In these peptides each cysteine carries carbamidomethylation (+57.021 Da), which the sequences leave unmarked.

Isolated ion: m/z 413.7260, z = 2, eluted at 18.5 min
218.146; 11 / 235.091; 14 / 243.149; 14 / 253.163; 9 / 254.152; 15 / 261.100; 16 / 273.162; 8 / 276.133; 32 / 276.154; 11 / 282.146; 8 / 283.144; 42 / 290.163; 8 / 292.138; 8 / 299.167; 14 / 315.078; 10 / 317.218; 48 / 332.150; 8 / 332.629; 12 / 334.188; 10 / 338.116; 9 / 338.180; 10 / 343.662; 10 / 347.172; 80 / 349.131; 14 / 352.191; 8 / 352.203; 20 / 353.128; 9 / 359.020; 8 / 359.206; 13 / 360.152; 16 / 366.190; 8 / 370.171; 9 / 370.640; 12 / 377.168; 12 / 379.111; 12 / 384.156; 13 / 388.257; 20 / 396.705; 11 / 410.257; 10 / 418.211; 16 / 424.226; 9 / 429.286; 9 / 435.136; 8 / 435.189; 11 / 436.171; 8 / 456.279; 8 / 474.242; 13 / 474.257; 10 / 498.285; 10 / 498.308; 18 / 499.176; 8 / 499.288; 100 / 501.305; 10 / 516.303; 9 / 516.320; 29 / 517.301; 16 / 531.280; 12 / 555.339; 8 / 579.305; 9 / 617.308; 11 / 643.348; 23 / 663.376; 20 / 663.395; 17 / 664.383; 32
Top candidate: YFQAVAK - 0.95
Formula: C40H59N9O10; Calculated monoisotopic mass: 825.4385 Da; Error: -1.3 ppm; Intensity explained: 34%; Source protein: Protein tyrosine phosphatase (CCNA_03050, A0A0H3CC46); Organism: Caulobacter vibrioides
Peak annotations:
218.146	y2
317.218	y3
388.257	y4
516.320	y5
663.376	y6
499.288	y5-NH3
283.144	a2
347.172	int FQA

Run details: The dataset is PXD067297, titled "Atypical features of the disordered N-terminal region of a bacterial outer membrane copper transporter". Organism: Caulobacter vibrioides NA1000. Experimental condition: strain: NA1000; medium: PYE. The protein sample was treated with trypsin for digestion. Spectra were acquired on timsTOF Pro.